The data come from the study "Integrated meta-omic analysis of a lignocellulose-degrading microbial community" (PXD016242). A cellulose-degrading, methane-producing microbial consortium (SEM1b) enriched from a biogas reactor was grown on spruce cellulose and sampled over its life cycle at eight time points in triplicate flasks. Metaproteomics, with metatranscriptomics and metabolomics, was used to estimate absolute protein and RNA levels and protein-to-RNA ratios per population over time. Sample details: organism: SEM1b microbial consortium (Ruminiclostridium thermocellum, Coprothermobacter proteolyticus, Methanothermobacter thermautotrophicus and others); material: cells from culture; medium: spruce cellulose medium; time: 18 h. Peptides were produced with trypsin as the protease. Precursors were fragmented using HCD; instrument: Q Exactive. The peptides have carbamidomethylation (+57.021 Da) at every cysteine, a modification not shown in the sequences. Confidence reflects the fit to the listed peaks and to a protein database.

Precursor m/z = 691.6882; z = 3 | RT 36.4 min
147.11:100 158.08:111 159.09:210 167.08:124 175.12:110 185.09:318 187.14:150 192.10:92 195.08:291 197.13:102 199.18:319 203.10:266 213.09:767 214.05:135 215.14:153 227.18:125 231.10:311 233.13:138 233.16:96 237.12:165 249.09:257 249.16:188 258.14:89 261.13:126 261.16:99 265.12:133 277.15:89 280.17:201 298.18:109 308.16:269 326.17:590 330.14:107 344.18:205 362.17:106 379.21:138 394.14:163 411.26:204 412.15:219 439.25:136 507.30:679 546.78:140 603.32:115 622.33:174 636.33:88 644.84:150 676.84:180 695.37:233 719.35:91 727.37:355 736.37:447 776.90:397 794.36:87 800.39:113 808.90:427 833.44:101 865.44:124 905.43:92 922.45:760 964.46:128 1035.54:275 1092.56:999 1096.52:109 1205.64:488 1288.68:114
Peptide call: ETLIYTM[+15.9949]LGLWNDGFRK [confident, 99%]
Mods: oxidation on M7; Calculated mass: 2072.0401 Da; Mass error: +1.3 ppm; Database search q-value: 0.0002; Protein match: Putative creatinine amidohydrolase (Cst_c10320, L7VIX2); Observed mass: 2072.043 Da
Peak assignments:
147.11 100 y1
158.08 111 ?
159.09 210 W immonium
167.08 124 ?
175.12 110 ?
185.09 318 ?
187.14 150 int. TL-CO
192.10 92 ?
195.08 291 ?
197.13 102 int. TL-H2O
199.18 319 int. LI-CO
203.10 266 a2
213.09 767 b2-H2O
214.05 135 ?
215.14 153 int. TL
227.18 125 int. LI
231.10 311 b2
233.13 138 int. M[+15.9949]L-CO
233.16 96 ?
237.12 165 int. YT-CO
249.09 257 int. TM[+15.9949]
249.16 188 int. IY-CO
258.14 89 ?
261.13 126 int. M[+15.9949]L
261.16 99 ?
265.12 133 int. YT
277.15 89 int. IY
280.17 201 ?
298.18 109 ?
308.16 269 ?
326.17 590 b3-H2O
330.14 107 ?
344.18 205 b3
362.17 106 int. TM[+15.9949]L
379.21 138 ?
394.14 163 int. YTM[+15.9949]-H2O
411.26 204 ?
412.15 219 int. YTM[+15.9949]
439.25 136 b4-H2O
507.30 679 y4
546.78 140 y9^2
603.32 115 y10^2
622.33 174 y5
636.33 88 ?
644.84 150 y11-CH4SO^2
676.84 180 y11^2
695.37 233 y12-CH4SO^2
719.35 91 y6-NH3
727.37 355 y12^2
736.37 447 y6
776.90 397 y13-CH4SO^2
794.36 87 ?
800.39 113 y13-NH3^2
808.90 427 y13^2
833.44 101 y14-CH4SO^2
865.44 124 y14^2
905.43 92 y7-NH3
922.45 760 y7
964.46 128 ?
1035.54 275 y8
1092.56 999 y9
1096.52 109 ?
1205.64 488 y10
1288.68 114 y11-CH4SO